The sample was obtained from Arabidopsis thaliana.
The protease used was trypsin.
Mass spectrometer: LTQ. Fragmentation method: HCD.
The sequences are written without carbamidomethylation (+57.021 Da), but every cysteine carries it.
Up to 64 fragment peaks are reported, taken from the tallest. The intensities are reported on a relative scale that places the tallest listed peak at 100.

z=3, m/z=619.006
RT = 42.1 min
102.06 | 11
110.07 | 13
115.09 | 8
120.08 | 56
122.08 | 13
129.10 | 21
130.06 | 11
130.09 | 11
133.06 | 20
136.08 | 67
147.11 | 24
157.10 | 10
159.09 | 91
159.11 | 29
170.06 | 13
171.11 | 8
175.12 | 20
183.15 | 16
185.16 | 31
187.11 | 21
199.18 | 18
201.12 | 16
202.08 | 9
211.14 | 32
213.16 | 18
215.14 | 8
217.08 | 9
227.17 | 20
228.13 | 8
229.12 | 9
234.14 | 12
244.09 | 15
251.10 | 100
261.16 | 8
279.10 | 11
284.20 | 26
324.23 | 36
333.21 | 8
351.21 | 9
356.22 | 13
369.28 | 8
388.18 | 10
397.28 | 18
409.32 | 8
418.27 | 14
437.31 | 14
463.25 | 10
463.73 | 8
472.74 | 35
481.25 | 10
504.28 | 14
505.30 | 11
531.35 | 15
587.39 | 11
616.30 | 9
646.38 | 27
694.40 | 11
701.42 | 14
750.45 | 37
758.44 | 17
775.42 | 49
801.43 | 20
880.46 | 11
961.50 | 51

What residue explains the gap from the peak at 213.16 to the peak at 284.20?
For a gap of 71.04, the match is alanine (A), with residue mass 71.04.

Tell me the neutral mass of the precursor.
That works out to 1853.996 Da: (m/z − 1.00728) × 3.

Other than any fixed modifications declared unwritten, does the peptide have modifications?
No, there is none to report.

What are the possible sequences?
IVALIGGPCSEGPGTIVSK - 0.99

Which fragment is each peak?
imm E 102.06 | y1-H2O 129.10 | y1-NH3 130.09 | y1 147.11 | a2 185.16 | b2 213.16 | y4-NH3 2+ 215.14 | y2 234.14 | b3 284.20 | y3 333.21 | y7 2+ 351.21 | a4 369.28 | b4 397.28 | y12 2+ 616.30 | y7 701.42 | y8 758.44

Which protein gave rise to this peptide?
Protein transport protein SEC23 B (SEC23B, Q8H0S3), residues 306 to 324; it is shared, with other genes numbering 1.

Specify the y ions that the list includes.
y1, y2, y3, y7, y8 and y12.

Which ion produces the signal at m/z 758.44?
m/z 758.44 corresponds to y8, i.e. the last 8 residues (GPGTIVSK), charge 1+.

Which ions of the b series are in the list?
b2, b3 and b4.